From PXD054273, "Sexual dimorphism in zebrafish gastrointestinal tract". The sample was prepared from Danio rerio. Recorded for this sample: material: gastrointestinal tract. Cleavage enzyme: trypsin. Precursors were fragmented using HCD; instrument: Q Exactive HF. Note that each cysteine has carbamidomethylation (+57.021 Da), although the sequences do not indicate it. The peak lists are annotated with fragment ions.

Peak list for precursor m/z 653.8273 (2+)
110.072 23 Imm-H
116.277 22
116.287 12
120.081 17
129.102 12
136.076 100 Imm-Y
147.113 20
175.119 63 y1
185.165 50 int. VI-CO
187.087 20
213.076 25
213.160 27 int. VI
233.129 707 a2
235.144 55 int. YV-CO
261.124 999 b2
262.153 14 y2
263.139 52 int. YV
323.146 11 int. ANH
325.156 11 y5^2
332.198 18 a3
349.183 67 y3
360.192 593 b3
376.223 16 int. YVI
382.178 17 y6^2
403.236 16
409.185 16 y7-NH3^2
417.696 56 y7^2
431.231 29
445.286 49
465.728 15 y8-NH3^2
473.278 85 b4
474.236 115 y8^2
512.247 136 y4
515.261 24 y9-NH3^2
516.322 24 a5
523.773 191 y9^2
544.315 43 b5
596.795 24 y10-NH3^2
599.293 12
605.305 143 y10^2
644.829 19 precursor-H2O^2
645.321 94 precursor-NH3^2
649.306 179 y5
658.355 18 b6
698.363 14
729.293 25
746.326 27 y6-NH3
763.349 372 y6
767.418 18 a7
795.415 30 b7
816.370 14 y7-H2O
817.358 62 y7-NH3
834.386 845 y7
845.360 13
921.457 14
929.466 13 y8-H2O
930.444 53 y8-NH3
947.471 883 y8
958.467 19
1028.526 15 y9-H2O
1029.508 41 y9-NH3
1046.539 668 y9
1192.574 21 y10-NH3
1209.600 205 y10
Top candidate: PYVIANHYSSR
Reliability: probable, 90%
PTMs: none
Chemical formula: C59H87N17O17
Calculated monoisotopic mass: 1305.6466 Da
Bond coverage: 10 of 10
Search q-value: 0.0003
Observed mass: 1305.640 Da
Order not shown by the fragments: none